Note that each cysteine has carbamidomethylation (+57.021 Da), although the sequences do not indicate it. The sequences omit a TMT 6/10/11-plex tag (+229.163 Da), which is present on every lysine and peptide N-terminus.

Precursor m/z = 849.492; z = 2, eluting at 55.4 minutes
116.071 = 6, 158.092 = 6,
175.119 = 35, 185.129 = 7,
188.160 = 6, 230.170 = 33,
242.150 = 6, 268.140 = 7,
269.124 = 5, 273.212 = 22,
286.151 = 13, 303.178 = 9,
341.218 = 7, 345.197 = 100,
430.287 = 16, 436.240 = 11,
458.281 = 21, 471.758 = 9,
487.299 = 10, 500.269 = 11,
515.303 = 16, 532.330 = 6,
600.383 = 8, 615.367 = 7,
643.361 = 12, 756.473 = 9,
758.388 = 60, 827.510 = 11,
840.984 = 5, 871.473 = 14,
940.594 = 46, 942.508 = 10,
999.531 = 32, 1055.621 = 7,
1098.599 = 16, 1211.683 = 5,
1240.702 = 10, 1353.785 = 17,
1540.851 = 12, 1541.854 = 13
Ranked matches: {"DLGQDLAGVIAIQR": "99%"}
Mods: only the fixed ones | Calculated monoisotopic mass: 1696.9675 Da | Matched intensity: 84% | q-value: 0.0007 | From protein: Spectrin beta chain, erythrocytic (Sptb, P15508) | Location: 974-987 | Species: Mus musculus
Matched peaks: {"158.09": "y1-NH3", "175.12": "y1", "185.13": "internal-LA", "230.17": "tag ion", "242.15": "internal-IQ", "286.15": "y2-NH3", "303.18": "y2", "341.22": "internal-LAGV", "345.20": "b1", "430.29": "a2", "458.28": "b2", "487.30": "y4", "515.30": "b3", "600.38": "y5", "615.37": "a4", "643.36": "b4", "756.47": "y7", "758.39": "b5", "827.51": "y8", "840.98": "precursor-NH3^2", "871.47": "b6", "940.59": "y9", "942.51": "b7", "999.53": "b8", "1055.62": "y10", "1098.60": "b9", "1211.68": "b10", "1240.70": "y12", "1353.79": "y13"}

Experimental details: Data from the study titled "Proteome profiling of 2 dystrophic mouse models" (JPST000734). In terms of species, the sample is from Mus musculus. Sample conditions: strain: C57BL/6 background; material: tibialis anterior muscle; health: mixed: healthy and Duchenne muscular dystrophy models; time: 80 weeks of age; multiplexed genotypes: wild type, mdx, mdx52 (3 mice each); fraction: IEF fraction 19. Peptides were produced with trypsin as the protease. These are HCD spectra acquired on Q Exactive.